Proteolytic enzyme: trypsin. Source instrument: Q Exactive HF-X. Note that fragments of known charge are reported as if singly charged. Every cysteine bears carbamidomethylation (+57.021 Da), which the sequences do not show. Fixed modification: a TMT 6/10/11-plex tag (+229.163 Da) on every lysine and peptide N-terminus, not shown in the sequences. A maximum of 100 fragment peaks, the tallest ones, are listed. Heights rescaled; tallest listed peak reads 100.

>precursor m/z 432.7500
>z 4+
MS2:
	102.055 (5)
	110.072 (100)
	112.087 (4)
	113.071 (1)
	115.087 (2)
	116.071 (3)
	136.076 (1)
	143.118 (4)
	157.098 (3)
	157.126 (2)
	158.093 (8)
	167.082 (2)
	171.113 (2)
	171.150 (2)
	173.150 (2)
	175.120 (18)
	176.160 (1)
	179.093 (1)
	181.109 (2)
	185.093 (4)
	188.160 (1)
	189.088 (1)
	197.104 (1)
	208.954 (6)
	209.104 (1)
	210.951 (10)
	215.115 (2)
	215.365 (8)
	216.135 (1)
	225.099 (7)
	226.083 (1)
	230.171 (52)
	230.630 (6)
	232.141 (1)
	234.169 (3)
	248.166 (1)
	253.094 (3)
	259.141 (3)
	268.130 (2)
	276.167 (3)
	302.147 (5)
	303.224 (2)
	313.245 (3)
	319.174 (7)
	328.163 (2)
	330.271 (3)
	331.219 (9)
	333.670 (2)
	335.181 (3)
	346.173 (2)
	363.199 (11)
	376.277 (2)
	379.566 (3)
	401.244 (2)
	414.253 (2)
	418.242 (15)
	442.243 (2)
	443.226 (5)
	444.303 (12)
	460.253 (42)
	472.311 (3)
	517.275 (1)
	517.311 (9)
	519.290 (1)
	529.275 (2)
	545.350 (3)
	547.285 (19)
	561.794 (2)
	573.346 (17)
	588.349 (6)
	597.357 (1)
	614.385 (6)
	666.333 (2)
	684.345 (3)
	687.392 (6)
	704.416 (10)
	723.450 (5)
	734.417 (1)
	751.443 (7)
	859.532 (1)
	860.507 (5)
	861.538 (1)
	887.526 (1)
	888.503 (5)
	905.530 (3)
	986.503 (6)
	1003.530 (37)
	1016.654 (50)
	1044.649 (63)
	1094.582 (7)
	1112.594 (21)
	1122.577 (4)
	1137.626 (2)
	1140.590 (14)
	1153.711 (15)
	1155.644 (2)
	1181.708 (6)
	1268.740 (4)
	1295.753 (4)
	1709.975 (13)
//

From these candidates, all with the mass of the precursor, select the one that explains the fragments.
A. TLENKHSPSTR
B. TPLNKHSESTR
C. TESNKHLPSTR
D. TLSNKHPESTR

Choose A, TLENKHSPSTR. Number of matched b and y ions: 15 for A, 4 for B, 11 for C and 5 for D.

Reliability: 0.99
Identified fragments: immonium H = 110.072 | b5 = 1044.649 | whole tag = 230.171 | a5 = 1016.654 | y4 = 460.253 | y5 = 547.285 | y1 = 175.120 | b3 = 573.346 | a6 = 1153.711 | b2 = 444.303 | y3 = 363.199 | b1 = 331.219 | y1-NH3 = 158.093 | int HS = 225.099 | y4^2 = 230.630 | b6 = 1181.708 | b4 = 687.392 | immonium E = 102.055 | y4-NH3 = 443.226 | immonium R-NH3 = 112.087 | int SP = 185.093 | b7 = 1268.740 | y6 = 684.345 | y2 = 276.167 | y2-NH3 = 259.141 | int SP-CO = 157.098 | a3 = 545.350 | int NK = 472.311 | a1 = 303.224 | y6-H2O^2 = 333.670 | int SP-H2O = 167.082 | y4-H2O = 442.243 | y3-NH3 = 346.173 | y8-H2O = 1137.626 | y8 = 1155.644 | y5-H2O = 529.275 | y6-H2O = 666.333 | int HS-CO = 197.104 | int ST = 189.088